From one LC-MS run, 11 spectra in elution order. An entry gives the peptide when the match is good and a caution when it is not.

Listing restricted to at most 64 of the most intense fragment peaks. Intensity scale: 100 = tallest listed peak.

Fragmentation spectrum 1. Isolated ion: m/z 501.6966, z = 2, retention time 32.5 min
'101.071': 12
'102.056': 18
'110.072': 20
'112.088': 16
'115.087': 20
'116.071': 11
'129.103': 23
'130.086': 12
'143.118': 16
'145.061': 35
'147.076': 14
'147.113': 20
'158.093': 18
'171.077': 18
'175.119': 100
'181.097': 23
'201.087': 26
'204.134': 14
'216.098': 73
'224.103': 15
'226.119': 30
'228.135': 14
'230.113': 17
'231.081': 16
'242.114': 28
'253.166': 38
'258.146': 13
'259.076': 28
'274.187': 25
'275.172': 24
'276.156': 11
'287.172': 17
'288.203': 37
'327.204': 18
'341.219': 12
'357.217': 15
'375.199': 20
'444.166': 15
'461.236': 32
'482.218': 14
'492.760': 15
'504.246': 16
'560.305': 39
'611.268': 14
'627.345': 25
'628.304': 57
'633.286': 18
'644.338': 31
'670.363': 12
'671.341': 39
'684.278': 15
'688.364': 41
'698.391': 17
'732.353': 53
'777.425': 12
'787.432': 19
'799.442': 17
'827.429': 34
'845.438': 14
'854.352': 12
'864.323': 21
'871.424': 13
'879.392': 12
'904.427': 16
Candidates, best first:
  M[Oxidation]GGEEFC[Carbamidomethyl]R at M+1, 65%
Peak annotations:
| m/z | ion |
|---|---|
| 175.12 | y1 |
| 482.22 | y3 |
| 611.27 | y4 |
| 854.35 | y7 |
| 158.09 | y1-NH3 |
| 102.06 | immonium E |
| 112.09 | immonium R-NH3 |

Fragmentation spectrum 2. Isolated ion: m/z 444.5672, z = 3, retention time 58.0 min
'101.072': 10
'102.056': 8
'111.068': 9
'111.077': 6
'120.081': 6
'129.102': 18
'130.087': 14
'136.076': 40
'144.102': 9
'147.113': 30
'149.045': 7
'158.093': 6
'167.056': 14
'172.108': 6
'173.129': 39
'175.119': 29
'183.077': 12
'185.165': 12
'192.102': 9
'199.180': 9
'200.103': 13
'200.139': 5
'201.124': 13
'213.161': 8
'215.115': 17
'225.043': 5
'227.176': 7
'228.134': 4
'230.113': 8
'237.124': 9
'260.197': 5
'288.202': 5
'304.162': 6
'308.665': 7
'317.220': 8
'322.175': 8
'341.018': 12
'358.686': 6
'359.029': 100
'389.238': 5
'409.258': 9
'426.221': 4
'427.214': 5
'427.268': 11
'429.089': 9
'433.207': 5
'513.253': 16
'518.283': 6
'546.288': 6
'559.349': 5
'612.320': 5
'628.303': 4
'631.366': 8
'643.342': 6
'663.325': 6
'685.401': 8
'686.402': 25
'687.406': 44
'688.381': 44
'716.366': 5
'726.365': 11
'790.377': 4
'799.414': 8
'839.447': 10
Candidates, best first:
  YTQVLNVSNHR at M+1, 90%
Calculated mass: 1329.6789 Da
Bonds covered: 6 of 10
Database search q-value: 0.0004
From protein: Proto-oncogene c-Rel (REL, P16236)
Position in protein: 495-505
Order not shown by the fragments: Y1-V4, N9-H10
Peak annotations:
| m/z | ion |
|---|---|
| 175.12 | y1 |
| 426.22 | y3 |
| 513.25 | y4 |
| 612.32 | y5 |
| 726.37 | y6 |
| 839.45 | y7 |
| 158.09 | y1-NH3 |
| 237.12 | a2 |
| 101.07 | immonium Q |
| 136.08 | immonium Y |

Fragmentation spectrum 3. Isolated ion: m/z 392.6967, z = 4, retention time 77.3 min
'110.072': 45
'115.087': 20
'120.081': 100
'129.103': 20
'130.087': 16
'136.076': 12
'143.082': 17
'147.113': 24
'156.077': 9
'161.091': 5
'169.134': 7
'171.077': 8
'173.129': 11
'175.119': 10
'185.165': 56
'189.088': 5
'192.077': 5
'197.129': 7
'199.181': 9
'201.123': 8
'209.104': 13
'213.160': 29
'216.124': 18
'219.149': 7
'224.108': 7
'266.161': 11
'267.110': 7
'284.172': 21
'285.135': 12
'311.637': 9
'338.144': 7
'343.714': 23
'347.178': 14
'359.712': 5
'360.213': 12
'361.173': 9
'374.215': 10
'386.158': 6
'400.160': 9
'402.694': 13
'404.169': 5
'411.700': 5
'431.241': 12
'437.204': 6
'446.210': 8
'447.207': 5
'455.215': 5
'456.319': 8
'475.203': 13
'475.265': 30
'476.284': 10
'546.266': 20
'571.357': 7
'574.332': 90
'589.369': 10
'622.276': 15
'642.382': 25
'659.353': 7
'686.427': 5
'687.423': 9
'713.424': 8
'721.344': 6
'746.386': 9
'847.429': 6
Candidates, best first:
  AHEHFVTSLDFHK, 99%
Calculated mass: 1566.7579 Da
Precursor mass error: -0.1 ppm
Bonds covered: 11 of 12
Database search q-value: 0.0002
Order not shown by the fragments: A1-H2
Peak annotations:
| m/z | ion |
|---|---|
| 147.11 | y1 |
| 284.17 | y2 |
| 431.24 | y3 |
| 216.12 | y3^2+ |
| 546.27 | y4 |
| 659.35 | y5 |
| 746.39 | y6 |
| 847.43 | y7 |
| 209.10 | b2 |
| 338.14 | b3 |
| 475.20 | b4 |
| 622.28 | b5 |
| 311.64 | b5^2+ |
| 721.34 | b6 |
| 361.17 | b6^2+ |
| 411.70 | b7^2+ |
| 455.22 | b8^2+ |
| 129.10 | y1-H2O |
| 130.09 | y1-NH3 |
| 266.16 | y2-H2O |
| 402.69 | b7-H2O^2+ |
| 446.21 | b8-H2O^2+ |
| 447.21 | a4 |
| 386.16 | internal HEH-H2O |
| 400.16 | internal DFH |
| 404.17 | internal HEH |
| 110.07 | immonium H |
| 120.08 | immonium F |

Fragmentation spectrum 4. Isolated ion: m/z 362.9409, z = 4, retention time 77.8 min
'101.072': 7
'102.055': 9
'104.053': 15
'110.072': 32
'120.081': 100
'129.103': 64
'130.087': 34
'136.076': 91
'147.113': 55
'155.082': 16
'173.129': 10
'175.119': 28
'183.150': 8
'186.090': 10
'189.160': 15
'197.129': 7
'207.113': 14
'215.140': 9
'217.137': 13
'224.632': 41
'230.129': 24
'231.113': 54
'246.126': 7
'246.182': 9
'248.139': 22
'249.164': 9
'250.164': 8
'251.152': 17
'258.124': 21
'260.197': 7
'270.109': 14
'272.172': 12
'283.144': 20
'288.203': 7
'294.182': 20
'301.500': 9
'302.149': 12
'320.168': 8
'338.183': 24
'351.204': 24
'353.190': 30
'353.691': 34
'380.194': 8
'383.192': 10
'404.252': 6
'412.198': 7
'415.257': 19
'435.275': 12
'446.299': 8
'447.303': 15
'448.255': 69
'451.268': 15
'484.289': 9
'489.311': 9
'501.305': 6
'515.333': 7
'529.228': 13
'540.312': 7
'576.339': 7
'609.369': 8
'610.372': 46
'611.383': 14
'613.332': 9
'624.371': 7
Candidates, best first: no peptide assigned

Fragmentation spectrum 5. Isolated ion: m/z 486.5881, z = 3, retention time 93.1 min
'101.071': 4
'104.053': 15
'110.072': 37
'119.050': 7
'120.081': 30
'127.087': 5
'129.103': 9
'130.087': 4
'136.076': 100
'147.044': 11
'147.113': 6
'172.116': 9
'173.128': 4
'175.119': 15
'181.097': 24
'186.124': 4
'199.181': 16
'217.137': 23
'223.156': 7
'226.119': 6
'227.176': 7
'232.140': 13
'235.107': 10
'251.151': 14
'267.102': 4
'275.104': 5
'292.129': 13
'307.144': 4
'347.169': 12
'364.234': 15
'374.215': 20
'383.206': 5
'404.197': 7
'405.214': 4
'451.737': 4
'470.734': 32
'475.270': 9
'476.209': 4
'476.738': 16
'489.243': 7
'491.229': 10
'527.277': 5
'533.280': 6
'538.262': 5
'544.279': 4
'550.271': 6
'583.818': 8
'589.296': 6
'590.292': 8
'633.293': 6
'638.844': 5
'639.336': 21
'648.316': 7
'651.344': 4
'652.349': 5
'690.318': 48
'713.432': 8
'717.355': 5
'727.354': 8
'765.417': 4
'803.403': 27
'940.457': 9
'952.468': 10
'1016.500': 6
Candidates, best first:
  YQLIHLGGSN[Deamidated]AQR, 98%
Calculated mass: 1456.7423 Da
Precursor mass error: +0.1 ppm
Bonds covered: 9 of 12
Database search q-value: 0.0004
Order not shown by the fragments: Y1-Q2, G8-S9, A11-Q12
Peak annotations:
| m/z | ion |
|---|---|
| 175.12 | y1 |
| 374.22 | y3 |
| 489.24 | y4 |
| 633.29 | y6 |
| 690.32 | y7 |
| 803.40 | y8 |
| 940.46 | y9 |
| 470.73 | y9^2+ |
| 527.28 | y10^2+ |
| 583.82 | y11^2+ |
| 292.13 | b2 |
| 405.21 | b3 |
| 638.84 | y12-H2O^2+ |
| 639.34 | y12-NH3^2+ |
| 275.10 | b2-NH3 |
| 199.18 | internal LI-CO |
| 223.16 | internal IH-CO |
| 227.18 | internal LI |
| 251.15 | internal IH |
| 364.23 | internal LIH |
| 101.07 | immonium Q |
| 110.07 | immonium H |
| 136.08 | immonium Y |

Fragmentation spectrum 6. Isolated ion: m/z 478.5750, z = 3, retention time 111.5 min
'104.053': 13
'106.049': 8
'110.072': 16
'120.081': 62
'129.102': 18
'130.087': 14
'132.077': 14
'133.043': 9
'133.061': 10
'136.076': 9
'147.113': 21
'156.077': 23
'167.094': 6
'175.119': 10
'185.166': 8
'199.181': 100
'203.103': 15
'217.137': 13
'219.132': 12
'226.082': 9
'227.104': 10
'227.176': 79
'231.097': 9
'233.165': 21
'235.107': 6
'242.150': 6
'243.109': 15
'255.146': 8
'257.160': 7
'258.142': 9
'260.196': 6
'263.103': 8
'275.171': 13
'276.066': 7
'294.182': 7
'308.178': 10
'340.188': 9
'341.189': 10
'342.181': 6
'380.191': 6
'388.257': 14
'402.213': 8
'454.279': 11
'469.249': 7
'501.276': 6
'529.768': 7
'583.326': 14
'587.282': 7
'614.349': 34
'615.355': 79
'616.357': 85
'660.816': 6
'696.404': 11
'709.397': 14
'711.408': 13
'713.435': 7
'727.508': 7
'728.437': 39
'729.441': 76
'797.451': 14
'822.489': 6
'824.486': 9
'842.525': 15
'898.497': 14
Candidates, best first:
  LFDC[Carbamidomethyl]TTLEH[Carbamidomethyl]LK, 75%
Peak annotations:
| m/z | ion |
|---|---|
| 147.11 | y1 |
| 260.20 | y2 |
| 454.28 | y3 |
| 696.40 | y5 |
| 797.45 | y6 |
| 898.50 | y7 |
| 529.77 | y8^2+ |
| 587.28 | y9^2+ |
| 660.82 | y10^2+ |
| 129.10 | y1-H2O |
| 130.09 | y1-NH3 |
| 219.13 | y3-NH3^2+ |
| 233.17 | a2 |
| 110.07 | immonium H |
| 120.08 | immonium F |
| 133.04 | immonium C(cam) |

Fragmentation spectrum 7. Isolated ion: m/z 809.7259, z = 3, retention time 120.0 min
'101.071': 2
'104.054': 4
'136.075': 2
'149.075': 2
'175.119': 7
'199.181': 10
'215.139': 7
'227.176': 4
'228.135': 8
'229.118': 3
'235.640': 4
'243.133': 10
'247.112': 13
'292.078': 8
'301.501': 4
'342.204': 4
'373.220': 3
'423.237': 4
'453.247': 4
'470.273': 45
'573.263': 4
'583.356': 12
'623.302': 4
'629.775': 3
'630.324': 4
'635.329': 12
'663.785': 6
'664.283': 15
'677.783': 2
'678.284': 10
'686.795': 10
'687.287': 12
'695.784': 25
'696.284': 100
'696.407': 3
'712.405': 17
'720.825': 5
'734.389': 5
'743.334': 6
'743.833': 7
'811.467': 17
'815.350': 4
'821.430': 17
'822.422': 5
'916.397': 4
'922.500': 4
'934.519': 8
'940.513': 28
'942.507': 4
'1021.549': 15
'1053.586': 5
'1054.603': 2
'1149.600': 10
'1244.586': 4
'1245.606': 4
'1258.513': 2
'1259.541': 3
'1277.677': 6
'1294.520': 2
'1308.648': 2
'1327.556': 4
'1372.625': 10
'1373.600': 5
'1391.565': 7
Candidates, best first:
  MC[Carbamidomethyl]LSSHVTGNGNNIEVEIPPTR at M+2, 98%
Calculated mass: 2424.1526 Da
Bonds covered: 12 of 21
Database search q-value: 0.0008
From protein: Phenylalanine--tRNA ligase beta subunit (FARSB, Q5ZJ61)
Position in protein: 335-356
Order not shown by the fragments: M1-C2, L3-V7, G9-N12, P20-T21
Peak annotations:
| m/z | ion |
|---|---|
| 175.12 | y1 |
| 373.22 | y3 |
| 470.27 | y4 |
| 235.64 | y4^2+ |
| 583.36 | y5 |
| 712.41 | y6 |
| 811.47 | y7 |
| 940.51 | y8 |
| 1053.59 | y9 |
| 292.08 | b2 |
| 815.35 | b7 |
| 916.40 | b8 |
| 629.78 | b12^2+ |
| 686.80 | b13^2+ |
| 743.33 | b14^2+ |
| 453.25 | y4-NH3 |
| 922.50 | y8-H2O |
| 677.78 | b13-H2O^2+ |
| 678.28 | b13-NH3^2+ |
| 342.20 | internal IEV |
| 104.05 | immonium M |
| 743.83 | b14^2+ 13C |

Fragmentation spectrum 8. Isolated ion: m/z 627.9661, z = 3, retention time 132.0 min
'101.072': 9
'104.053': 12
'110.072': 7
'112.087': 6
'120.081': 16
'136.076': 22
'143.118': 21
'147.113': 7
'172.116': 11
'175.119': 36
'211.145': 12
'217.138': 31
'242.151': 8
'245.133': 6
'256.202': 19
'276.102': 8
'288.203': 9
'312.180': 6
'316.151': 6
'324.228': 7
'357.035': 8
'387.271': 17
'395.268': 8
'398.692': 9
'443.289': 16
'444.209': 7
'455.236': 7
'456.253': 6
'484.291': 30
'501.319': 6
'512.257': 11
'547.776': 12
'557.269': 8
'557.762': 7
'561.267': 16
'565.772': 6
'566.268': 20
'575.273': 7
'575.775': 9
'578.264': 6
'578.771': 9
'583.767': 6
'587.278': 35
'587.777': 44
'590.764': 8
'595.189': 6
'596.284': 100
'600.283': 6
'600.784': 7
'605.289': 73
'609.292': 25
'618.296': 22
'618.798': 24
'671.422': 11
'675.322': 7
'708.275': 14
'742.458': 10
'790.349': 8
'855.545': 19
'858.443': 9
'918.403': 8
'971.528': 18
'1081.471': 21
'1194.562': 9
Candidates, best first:
  MLSDLQIYQDSFEHR, 95%
Calculated mass: 1880.8727 Da
Precursor mass error: +2.0 ppm
Bonds covered: 8 of 14
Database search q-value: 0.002
From protein: Cullin-4B (CUL4B, A0A8V0YLW8)
Position in protein: 311-325
Order not shown by the fragments: M1-L2, S3-Q6, S11-E13
Peak annotations:
| m/z | ion |
|---|---|
| 175.12 | y1 |
| 312.18 | y2 |
| 675.32 | y5 |
| 790.35 | y6 |
| 918.40 | y7 |
| 1081.47 | y8 |
| 1194.56 | y9 |
| 245.13 | b2 |
| 217.14 | a2 |
| 101.07 | immonium Q |
| 104.05 | immonium M |
| 110.07 | immonium H |
| 112.09 | immonium R-NH3 |
| 120.08 | immonium F |
| 136.08 | immonium Y |

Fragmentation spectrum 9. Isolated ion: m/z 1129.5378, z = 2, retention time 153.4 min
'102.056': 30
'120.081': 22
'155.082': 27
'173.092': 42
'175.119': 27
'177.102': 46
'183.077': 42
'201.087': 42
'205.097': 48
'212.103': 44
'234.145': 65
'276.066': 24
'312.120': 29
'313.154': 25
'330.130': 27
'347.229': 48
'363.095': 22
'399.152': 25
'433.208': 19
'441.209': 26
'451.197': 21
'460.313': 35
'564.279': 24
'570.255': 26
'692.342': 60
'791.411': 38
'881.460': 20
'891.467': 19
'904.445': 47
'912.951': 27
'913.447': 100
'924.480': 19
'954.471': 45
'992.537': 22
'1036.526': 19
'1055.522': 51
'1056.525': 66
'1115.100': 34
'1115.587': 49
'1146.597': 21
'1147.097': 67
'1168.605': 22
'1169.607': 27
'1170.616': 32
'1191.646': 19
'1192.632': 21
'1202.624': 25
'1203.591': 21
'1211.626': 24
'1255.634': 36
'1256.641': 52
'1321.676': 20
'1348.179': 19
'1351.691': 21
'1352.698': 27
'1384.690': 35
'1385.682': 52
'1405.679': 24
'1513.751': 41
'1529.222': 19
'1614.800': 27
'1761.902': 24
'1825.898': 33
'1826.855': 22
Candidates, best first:
  GFLDPN[Deamidated]TQESLTYVQLM[Oxidation]ER, 70%
  GFLDPNTQ[Deamidated]ESLTYVQLM[Oxidation]ER, 15%
From protein: Desmoplakin spectrin-like domain-containing protein (LOC107050955, A0A8V0Y0I0)
Peak annotations, taking the likeliest candidate:
| m/z | ion |
|---|---|
| 175.12 | y1 |
| 451.20 | y3 |
| 564.28 | y4 |
| 692.34 | y5 |
| 791.41 | y6 |
| 954.47 | y7 |
| 1055.52 | y8 |
| 1168.61 | y9 |
| 1255.63 | y10 |
| 1384.69 | y11 |
| 913.45 | y15^2+ |
| 205.10 | b2 |
| 433.21 | b4 |
| 1191.65 | y10-CH4SO |
| 177.10 | a2 |
| 102.06 | immonium E |
| 120.08 | immonium F |
| 1056.53 | y8 13C |
| 1169.61 | y9 13C |
| 1170.62 | y9 13C2 |
| 1256.64 | y10 13C |
| 1385.68 | y11 13C |

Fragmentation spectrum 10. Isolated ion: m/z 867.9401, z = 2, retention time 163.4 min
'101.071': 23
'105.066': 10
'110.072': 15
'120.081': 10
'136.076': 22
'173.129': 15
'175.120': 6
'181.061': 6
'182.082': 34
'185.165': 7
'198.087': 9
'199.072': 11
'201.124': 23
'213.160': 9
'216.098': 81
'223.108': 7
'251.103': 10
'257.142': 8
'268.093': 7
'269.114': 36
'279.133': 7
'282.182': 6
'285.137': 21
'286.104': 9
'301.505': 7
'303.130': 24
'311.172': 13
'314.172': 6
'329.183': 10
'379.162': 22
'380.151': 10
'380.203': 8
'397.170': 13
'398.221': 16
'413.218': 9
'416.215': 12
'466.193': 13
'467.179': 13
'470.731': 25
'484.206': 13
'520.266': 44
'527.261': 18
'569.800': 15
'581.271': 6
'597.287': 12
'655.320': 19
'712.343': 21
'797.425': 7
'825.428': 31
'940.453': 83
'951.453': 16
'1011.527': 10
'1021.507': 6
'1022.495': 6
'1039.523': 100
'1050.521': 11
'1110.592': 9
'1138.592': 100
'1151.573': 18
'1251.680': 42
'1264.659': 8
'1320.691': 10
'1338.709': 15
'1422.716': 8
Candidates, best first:
  HFIEQGIDVVLSQSY, 99%
Calculated mass: 1733.8625 Da
Precursor mass error: +1.8 ppm
Bonds covered: 13 of 14
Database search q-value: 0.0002
From protein: Aspartate aminotransferase, mitochondrial (GOT2, P00508)
Position in protein: 256-270
Order not shown by the fragments: H1-F2
Peak annotations:
| m/z | ion |
|---|---|
| 182.08 | y1 |
| 269.11 | y2 |
| 397.17 | y3 |
| 484.21 | y4 |
| 597.29 | y5 |
| 285.14 | b2 |
| 398.22 | b3 |
| 527.26 | b4 |
| 655.32 | b5 |
| 712.34 | b6 |
| 825.43 | b7 |
| 413.22 | b7^2+ |
| 940.45 | b8 |
| 470.73 | b8^2+ |
| 1039.52 | b9 |
| 520.27 | b9^2+ |
| 1138.59 | b10 |
| 569.80 | b10^2+ |
| 1251.68 | b11 |
| 1338.71 | b12 |
| 251.10 | y2-H2O |
| 379.16 | y3-H2O |
| 466.19 | y4-H2O |
| 467.18 | y4-NH3 |
| 1021.51 | b9-H2O |
| 1022.50 | b9-NH3 |
| 1320.69 | b12-H2O |
| 257.14 | a2 |
| 1011.53 | a9 |
| 1110.59 | a10 |
| 173.13 | internal LS-CO |
| 185.17 | internal VL-CO |
| 198.09 | internal SQ-H2O |
| 201.12 | internal LS |
| 213.16 | internal VL |
| 216.10 | internal SQ |
| 303.13 | internal SQS |
| 311.17 | internal LSQ-H2O |
| 314.17 | internal DVV |
| 329.18 | internal LSQ |
| 416.22 | internal LSQS |
| 101.07 | immonium Q |
| 110.07 | immonium H |
| 120.08 | immonium F |
| 136.08 | immonium Y |

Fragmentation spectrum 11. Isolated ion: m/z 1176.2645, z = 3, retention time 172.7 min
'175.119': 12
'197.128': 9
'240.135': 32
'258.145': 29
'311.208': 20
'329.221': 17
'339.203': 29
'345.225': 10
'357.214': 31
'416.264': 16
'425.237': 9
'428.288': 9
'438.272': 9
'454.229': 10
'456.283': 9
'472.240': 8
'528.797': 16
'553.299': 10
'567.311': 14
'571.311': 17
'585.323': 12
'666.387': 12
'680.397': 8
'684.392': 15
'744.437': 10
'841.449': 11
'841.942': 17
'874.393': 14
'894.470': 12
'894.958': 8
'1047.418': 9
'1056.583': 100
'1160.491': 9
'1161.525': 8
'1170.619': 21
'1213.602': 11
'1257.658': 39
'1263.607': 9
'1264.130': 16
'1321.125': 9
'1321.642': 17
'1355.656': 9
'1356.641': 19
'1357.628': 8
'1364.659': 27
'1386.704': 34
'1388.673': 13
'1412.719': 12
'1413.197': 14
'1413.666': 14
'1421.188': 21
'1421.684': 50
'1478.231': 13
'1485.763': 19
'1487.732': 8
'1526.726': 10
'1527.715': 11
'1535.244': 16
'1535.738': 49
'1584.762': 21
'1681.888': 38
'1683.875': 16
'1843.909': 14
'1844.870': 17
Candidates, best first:
  VGTVVDILSDTSSNHNGFPVVESNPNTTQVAGLR at M+2, 50%
  VGTVVDILSDTSSNHN[Deamidated]GFPVVESNPNTTQVAGLR at M+1, 35%
  VGTVVDILSDTSSN[Deamidated]HNGFPVVESNPNTTQVAGLR at M+1, 15%
The extra dalton could be deamidation or an isotope peak.
Peak annotations, taking the likeliest candidate:
| m/z | ion |
|---|---|
| 175.12 | y1 |
| 345.23 | y3 |
| 416.26 | y4 |
| 744.44 | y7 |
| 1056.58 | y10 |
| 528.80 | y10^2+ |
| 1170.62 | y11 |
| 1257.66 | y12 |
| 1386.70 | y13 |
| 1485.76 | y14 |
| 1681.89 | y16 |
| 841.45 | y16^2+ |
| 1263.61 | y24^2+ |
| 1321.13 | y25^2+ |
| 1364.66 | y26^2+ |
| 1421.19 | y27^2+ |
| 1535.24 | y29^2+ |
| 1584.76 | y30^2+ |
| 258.15 | b3 |
| 357.21 | b4 |
| 456.28 | b5 |
| 571.31 | b6 |
| 684.39 | b7 |
| 1388.67 | b14 |
| 1843.91 | b18 |
| 1355.66 | y26-H2O^2+ |
| 1526.73 | y29-NH3^2+ |
| 240.14 | b3-H2O |
| 339.20 | b4-H2O |
| 438.27 | b5-H2O |
| 553.30 | b6-H2O |
| 666.39 | b7-H2O |
| 329.22 | a4 |
| 428.29 | a5 |
| 197.13 | internal PV |
| 425.24 | internal PVVE |
| 1421.68 | y27^2+ 13C |
| 1535.74 | y29^2+ 13C |

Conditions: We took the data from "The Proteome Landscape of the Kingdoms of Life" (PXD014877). The sample: organism: Gallus gallus; fraction: high-pH fraction 7. Proteolysis was carried out with trypsin. Run on Q Exactive, fragmented with HCD.